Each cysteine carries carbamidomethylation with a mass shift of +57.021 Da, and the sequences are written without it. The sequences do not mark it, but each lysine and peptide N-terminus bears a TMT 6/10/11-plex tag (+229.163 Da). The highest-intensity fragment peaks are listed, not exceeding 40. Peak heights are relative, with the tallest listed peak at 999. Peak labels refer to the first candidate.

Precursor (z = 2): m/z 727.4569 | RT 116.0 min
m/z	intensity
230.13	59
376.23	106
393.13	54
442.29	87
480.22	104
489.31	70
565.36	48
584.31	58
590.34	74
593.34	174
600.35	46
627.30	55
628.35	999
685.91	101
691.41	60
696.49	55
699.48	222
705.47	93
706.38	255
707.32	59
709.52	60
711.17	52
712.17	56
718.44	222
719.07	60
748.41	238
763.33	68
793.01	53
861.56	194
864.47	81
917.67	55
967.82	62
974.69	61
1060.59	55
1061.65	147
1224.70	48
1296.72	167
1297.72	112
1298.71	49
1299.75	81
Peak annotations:
376.23	y_1 +K
489.31	y_2 +L
590.34	y_3 +T
691.41	y_4 +T
748.41	y_5 +G
861.56	y_6 +L
974.69	y_7 +I
1061.65	y_8 +S
393.13	b_1 +Y
480.22	b_2 +S
593.34	b_3 +I
706.38	b_4 +L
763.33	b_5 +G
864.47	b_6 +T
1060.59	b_8-H2O
565.36	a_3
718.44	precursor-H2O^2
707.32	b_4 13C
Likeliest peptide: YSILGTTLK (0.99)
Modified residues: only the fixed ones | Chemical formula: C62[13C]8H118N12[15N]2O18 | Intensity explained: 44% | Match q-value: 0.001 | Protein's organism: Homo sapiens | Precursor neutral mass: 1452.899 Da | Termini: one end was not made by the enzyme | Stretches of unproven order: none

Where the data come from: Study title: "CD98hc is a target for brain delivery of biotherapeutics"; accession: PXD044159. organism=Homo sapiens. The study engineers an Fc-based transport vehicle binding CD98hc (SLC3A2) to carry antibodies across the blood-brain barrier, and characterises its kinetics and biodistribution in knock-in mice and cynomolgus monkeys. These runs are TMT-multiplexed proteomics of isolated brain vessels (capillaries), likely used to profile membrane transporter targets such as CD98hc at the blood-brain barrier. The runs are two TMT sets, each split into 8 high-pH fractions. The protease here was trypsin. Data were collected with CID fragmentation on Orbitrap Fusion. The fragment scans are low resolution (about ±0.5 m/z).